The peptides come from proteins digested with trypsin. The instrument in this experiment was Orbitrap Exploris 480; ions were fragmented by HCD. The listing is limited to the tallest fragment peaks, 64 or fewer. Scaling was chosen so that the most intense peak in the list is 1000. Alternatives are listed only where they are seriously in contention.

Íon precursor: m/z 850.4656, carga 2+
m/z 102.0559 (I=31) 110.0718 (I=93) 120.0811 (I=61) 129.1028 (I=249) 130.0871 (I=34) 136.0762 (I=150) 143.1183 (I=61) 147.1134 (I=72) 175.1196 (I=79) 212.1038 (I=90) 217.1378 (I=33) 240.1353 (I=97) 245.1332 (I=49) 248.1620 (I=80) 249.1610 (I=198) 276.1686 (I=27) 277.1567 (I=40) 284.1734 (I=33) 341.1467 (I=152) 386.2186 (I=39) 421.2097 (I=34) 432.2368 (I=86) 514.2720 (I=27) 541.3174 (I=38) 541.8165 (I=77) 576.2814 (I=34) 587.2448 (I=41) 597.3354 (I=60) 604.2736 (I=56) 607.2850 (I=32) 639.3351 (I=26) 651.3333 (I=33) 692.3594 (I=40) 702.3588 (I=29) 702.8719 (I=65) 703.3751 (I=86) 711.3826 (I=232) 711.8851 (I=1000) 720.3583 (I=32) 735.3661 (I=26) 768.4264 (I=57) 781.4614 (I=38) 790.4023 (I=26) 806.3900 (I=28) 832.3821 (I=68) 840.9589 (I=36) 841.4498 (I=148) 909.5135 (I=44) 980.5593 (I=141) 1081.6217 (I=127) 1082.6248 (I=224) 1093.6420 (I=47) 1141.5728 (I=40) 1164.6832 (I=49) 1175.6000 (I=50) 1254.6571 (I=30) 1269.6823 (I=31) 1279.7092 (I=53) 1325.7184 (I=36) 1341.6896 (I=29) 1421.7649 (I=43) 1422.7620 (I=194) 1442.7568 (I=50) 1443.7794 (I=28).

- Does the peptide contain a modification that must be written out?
  Negative.

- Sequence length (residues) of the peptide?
  15 amino acid residues.

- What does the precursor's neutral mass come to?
  1698.917 Da, calculated as (m/z − 1.00728) × 2.

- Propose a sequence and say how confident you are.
  1. EKYDAIAQAIAELHK (confidence 0.90)

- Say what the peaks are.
  a1 102.0559, imm(H) 110.0718, y1-H2O 129.1028, y1-NH3 130.0871, imm(Y) 136.0762, y1 147.1134, b2-H2O 240.1353, y2 284.1734, b3 421.2097, y5 597.3354, b6-H2O 702.3588, b6 720.3583, y7 781.4614, precursor-H2O^2 841.4498, y8 909.5135, y9 980.5593, y10 1093.6420, y11 1164.6832, y12 1279.7092, y13 1442.7568

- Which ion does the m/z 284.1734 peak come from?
  The peak at m/z 284.1734 is the ion y2, which here means the last 2 residues (HK), charge 1+.

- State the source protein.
  Protein translocase subunit SecA (secA, Q72DV4, Nitratidesulfovibrio vulgaris), residues 415 to 429.

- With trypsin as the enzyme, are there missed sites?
  missed=1; after K2.

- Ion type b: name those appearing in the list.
  b3 and b6.